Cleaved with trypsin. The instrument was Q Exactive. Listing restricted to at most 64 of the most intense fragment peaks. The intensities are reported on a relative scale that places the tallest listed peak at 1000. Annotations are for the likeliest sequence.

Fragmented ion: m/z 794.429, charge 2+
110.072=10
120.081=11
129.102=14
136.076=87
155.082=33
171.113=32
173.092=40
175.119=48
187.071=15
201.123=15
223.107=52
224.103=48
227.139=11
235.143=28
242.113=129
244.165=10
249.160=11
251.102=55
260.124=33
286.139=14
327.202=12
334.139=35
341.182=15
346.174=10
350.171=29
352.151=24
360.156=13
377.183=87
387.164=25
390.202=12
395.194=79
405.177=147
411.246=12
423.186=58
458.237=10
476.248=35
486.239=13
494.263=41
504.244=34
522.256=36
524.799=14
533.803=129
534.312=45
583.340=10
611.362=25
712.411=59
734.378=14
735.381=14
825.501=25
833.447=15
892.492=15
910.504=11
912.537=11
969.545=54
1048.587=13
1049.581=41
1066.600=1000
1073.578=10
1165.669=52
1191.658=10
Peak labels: 175.12 (y1) | 411.25 (y3) | 611.36 (y5) | 712.41 (y6) | 825.50 (y7) | 969.55 (y9) | 1066.60 (y10) | 533.80 (y10(2+)) | 1165.67 (y11) | 583.34 (y11(2+)) | 173.09 (b2) | 260.12 (b3) | 423.19 (b4) | 522.26 (b5) | 1048.59 (y10-H2O) | 1049.58 (y10-NH3) | 524.80 (y10-H2O(2+)) | 155.08 (b2-H2O) | 242.11 (b3-H2O) | 405.18 (b4-H2O) | 504.24 (b5-H2O) | 395.19 (a4) | 494.26 (a5) | 201.12 (int SI) | 223.11 (int SY-CO) | 251.10 (int SY) | 334.14 (int TSY-H2O) | 341.18 (int VPGS) | 350.17 (int SYV) | 352.15 (int TSY) | 110.07 (Imm-H) | 136.08 (Imm-Y)
Best match: ATSYVPGSITSIVHR
Conf.: confident, 99%
Other candidates: none close
Matched intensity: 81% | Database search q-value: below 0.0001 | Precursor neutral mass: 1586.843 Da